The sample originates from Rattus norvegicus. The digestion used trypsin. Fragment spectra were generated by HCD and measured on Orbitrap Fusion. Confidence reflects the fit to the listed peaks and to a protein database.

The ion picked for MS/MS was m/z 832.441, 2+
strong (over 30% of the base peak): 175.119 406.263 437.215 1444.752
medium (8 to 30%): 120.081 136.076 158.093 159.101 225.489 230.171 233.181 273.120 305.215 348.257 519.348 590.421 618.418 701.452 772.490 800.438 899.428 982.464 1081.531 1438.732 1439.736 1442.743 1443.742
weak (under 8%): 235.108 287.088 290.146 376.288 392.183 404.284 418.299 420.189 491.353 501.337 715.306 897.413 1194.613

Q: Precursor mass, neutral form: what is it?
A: 1662.867 Da, obtained as 2 × (m/z − 1.00728).

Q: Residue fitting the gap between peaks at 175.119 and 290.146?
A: That is a gap of 115.027, so it matches aspartate (D) (residue mass 115.027).

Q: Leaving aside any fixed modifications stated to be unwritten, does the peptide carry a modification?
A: Yes, this peptide carries a TMTpro tag on the N-terminus and oxidation on M4.

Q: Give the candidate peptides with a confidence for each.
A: (tmtpro)-TLVM(ox)AIYDFDR
Conf.: secure

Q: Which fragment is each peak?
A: 120.081 (imm(F)), 136.076 (imm(Y)), 158.093 (y1-NH3), 175.119 (y1), 273.120 (y2-NH3), 290.146 (y2), 305.215 (cleaved tag), 392.183 (int(IYD)), 406.263 (b1), 420.189 (y3-NH3), 437.215 (y3), 491.353 (a2), 501.337 (b2-H2O), 519.348 (b2), 590.421 (a3), 618.418 (b3), 701.452 (b4-CH4SO), 715.306 (y5), 772.490 (b5-CH4SO), 800.438 (p-CH4SO^2+), 899.428 (y7), 982.464 (y8-CH4SO), 1081.531 (y9-CH4SO), 1194.613 (y10-CH4SO)

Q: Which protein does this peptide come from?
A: Synaptotagmin-2 (Syt2, P29101), residues 224 to 234.

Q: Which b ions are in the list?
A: b1, b2 and b3.

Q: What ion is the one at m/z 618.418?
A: m/z 618.418 is labelled b3, which refers to the first 3 residues (TLV), charge 1+.